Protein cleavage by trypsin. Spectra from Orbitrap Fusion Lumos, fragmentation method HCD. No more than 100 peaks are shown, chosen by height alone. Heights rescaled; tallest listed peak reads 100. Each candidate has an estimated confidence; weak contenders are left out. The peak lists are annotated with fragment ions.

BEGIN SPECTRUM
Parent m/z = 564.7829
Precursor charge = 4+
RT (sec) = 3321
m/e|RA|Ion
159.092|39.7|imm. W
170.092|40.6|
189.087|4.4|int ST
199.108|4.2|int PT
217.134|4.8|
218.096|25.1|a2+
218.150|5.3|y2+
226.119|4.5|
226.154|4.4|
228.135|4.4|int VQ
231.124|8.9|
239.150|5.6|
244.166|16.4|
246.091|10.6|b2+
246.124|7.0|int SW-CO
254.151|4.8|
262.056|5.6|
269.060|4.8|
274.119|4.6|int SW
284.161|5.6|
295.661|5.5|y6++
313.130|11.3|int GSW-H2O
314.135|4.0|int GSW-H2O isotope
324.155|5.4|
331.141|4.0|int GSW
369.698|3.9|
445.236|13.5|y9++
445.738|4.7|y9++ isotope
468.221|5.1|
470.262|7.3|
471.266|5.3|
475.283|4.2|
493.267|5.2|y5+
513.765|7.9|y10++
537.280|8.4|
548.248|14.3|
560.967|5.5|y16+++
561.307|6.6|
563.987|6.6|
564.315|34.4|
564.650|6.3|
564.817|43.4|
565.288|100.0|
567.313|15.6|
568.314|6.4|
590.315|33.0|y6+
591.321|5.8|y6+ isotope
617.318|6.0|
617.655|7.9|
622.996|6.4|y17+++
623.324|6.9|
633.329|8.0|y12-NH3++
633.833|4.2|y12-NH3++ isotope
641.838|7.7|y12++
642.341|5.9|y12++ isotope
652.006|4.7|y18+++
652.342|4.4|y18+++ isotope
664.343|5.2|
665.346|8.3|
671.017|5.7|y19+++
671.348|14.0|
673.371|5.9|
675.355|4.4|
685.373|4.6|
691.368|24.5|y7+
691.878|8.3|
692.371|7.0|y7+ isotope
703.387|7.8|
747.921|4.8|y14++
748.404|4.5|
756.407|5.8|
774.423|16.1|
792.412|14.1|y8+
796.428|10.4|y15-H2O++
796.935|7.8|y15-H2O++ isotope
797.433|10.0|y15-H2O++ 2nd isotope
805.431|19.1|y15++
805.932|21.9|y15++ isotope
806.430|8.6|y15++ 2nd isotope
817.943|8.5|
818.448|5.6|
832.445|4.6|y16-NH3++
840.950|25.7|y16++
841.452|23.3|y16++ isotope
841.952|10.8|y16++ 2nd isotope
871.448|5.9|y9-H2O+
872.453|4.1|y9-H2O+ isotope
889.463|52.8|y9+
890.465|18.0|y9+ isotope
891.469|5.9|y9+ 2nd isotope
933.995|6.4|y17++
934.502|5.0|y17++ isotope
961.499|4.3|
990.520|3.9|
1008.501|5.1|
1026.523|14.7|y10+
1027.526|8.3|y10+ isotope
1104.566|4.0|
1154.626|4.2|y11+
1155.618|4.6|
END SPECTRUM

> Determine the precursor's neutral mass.
Evaluating 4 × (m/z − 1.00728) gives 2255.102 Da.

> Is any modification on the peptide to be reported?
Yes; formylation on S7.

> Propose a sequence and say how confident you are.
NMGSWAS(+27.99)LVQKHPTTPSSTAK
Assignment confidence: fairly confident

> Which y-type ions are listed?
y2, y5, y6, y7, y8, y9, y10, y11, y12, y14, y15, y16, y17, y18 and y19.

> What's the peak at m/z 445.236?
m/z 445.236 = y9++; the last 9 residues (PTTPSSTAK), charge 2+.